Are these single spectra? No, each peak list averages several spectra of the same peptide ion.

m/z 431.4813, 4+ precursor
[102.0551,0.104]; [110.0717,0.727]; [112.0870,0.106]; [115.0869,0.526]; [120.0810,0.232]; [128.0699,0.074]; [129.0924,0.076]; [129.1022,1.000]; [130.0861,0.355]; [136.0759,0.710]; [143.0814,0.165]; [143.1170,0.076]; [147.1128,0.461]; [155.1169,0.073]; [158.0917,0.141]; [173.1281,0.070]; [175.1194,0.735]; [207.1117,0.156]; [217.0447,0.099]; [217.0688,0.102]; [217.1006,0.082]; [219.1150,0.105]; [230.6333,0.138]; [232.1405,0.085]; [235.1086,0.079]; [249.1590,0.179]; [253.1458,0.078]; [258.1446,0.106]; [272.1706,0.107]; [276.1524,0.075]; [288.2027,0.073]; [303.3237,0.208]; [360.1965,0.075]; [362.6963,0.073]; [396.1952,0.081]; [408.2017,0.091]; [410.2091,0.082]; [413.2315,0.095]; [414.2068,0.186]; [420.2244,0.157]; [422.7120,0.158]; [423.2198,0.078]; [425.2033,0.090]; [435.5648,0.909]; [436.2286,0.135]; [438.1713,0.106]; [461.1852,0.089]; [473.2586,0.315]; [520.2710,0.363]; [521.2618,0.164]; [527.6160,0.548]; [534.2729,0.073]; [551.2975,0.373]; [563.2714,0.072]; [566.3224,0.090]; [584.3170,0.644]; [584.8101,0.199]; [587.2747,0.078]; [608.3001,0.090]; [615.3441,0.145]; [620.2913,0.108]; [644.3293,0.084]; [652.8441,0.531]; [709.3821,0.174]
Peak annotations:
175.1194  y1
230.6333  y3^2
420.2244  y6^2
520.2710  y8^2
584.3170  y9^2
652.8441  y10^2
435.5648  y10^3
709.3821  y11^2
473.2586  y11^3
527.6160  y12^3
551.2975  y13^3
143.0814  b2
158.0917  y1-NH3
644.3293  y10-NH3^2
115.0869  a2
207.1117  internal AY-CO
235.1086  internal AY
414.2068  internal YIH
102.0551  immonium E
110.0717  immonium H
112.0870  immonium R-NH3
136.0759  immonium Y
584.8101  y9^2+i
Ranking:
* AAYIHKAEHLEERR [0.99]
Molecular formula: C75H119N25O22 | Bonds covered: 9 of 13 | Protein: Putative protein IntB (intB, P39347)

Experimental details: The sample under study is from Escherichia coli. Fragmentation by HCD.